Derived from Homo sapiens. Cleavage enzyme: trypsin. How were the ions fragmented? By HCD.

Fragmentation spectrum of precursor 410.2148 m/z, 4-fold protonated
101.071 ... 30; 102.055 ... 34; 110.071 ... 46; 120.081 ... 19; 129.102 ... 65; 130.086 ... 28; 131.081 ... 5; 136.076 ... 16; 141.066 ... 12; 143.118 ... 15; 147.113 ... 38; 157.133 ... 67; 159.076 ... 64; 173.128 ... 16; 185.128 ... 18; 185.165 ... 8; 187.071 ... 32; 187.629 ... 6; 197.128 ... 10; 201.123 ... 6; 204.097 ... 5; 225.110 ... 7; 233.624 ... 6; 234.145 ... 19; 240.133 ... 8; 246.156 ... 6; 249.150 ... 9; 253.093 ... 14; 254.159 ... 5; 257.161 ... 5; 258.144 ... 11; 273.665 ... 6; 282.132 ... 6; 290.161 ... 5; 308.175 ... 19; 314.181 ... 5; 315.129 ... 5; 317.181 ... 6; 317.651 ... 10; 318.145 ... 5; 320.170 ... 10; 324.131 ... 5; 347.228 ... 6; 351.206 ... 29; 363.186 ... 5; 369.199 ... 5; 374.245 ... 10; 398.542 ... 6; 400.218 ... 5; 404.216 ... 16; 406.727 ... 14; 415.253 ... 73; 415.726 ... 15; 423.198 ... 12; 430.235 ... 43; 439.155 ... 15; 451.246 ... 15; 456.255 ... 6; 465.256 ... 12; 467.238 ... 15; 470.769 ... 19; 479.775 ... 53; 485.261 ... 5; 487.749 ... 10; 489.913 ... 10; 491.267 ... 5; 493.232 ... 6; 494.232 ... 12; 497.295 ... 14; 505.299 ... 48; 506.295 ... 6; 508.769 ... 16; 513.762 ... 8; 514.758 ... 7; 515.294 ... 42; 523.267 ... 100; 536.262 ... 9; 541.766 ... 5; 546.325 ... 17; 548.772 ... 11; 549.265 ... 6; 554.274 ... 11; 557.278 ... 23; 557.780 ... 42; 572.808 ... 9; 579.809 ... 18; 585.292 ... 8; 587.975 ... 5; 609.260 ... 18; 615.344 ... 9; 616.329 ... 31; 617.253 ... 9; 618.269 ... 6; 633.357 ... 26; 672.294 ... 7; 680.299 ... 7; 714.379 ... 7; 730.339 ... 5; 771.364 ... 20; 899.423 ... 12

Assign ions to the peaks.
y1 = 147.113, y3²⁺ = 187.629, y7²⁺ = 415.253, y8²⁺ = 479.775, y9²⁺ = 515.294, y10²⁺ = 572.808, y13³⁺ = 489.913, b3 = 308.175, b4 = 423.198, b5 = 494.232, b6 = 609.260, b7 = 680.299, y1-H2O = 129.102, y1-NH3 = 130.086, y8-H2O²⁺ = 470.769, b3-H2O = 290.161, a2 = 143.118, internal-HDA = 324.131, internal-HDAD = 439.155, internal-EARV = 456.255, E immonium = 102.055, H immonium = 110.071

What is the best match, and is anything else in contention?
1. GIHDADAEARVEARK [99%]

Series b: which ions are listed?
b3, b4, b5, b6 and b7.